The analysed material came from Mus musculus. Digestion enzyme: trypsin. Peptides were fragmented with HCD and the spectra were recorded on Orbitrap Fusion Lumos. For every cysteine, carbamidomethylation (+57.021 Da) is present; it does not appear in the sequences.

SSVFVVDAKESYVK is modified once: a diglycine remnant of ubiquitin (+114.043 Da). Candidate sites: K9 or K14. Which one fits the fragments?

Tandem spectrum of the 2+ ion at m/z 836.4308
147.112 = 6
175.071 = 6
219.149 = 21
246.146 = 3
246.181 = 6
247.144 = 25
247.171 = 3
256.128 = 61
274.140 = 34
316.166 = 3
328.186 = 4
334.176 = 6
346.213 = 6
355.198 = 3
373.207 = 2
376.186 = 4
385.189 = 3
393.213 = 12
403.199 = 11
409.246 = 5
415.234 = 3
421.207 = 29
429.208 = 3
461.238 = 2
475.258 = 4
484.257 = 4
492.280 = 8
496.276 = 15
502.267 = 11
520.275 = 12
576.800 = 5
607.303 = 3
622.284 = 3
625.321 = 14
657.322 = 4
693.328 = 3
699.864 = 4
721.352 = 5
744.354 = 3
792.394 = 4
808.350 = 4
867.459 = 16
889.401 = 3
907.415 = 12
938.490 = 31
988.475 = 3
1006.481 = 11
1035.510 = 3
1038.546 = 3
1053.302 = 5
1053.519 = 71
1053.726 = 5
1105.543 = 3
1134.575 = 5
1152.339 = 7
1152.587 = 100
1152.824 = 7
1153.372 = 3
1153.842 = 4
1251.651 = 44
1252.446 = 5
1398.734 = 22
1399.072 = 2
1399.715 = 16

Ion(s) y2 at 246.181, y4 at 496.276 and y5 at 625.321: match for K9, no match for K14. The site is K9, and the peptide is written SSVFVVDAK(gg)ESYVK.

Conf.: 0.99
Labelled peaks:
147.112 → y1
175.071 → b2
219.149 → internal-VF-28
246.146 → a3
246.181 → y2
247.144 → internal-VF
256.128 → b3-18
274.140 → b3
316.166 → internal-SVF-18
334.176 → internal-SVF
346.213 → internal-VFV
393.213 → a4
403.199 → b4-18
409.246 → y3
421.207 → b4
429.208 → internal-DAK(gg)
461.238 → y7-17^2
492.280 → a5
496.276 → y4
502.267 → b5-18
520.275 → b5
576.800 → y9^2
607.303 → y5-18
622.284 → internal-K(gg)ESY
625.321 → y5
699.864 → y11^2
867.459 → y6
938.490 → y7
1035.510 → y8-18
1053.519 → y8
1134.575 → y9-18
1152.587 → y9
1251.651 → y10
1398.734 → y11